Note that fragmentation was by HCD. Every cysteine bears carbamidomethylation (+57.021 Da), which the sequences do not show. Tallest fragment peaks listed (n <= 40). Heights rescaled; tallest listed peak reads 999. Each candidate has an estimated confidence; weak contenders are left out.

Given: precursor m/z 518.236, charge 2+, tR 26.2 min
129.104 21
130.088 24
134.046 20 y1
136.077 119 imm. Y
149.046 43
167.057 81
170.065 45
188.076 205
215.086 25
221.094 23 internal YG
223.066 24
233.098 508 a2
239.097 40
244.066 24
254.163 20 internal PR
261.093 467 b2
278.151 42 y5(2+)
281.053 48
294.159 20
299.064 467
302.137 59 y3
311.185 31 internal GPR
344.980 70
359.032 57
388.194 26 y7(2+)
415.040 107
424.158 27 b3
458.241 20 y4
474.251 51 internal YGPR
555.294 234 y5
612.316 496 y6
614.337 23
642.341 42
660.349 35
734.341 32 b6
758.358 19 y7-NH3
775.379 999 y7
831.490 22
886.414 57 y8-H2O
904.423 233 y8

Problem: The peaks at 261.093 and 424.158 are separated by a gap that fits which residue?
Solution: Measured gap 163.065 versus residue mass 163.063: a match to tyrosine (Y).

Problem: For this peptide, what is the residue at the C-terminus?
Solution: D, that is, aspartate.

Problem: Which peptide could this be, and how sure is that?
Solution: MEYGPRPAD - high

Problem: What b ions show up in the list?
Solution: b2, b3 and b6.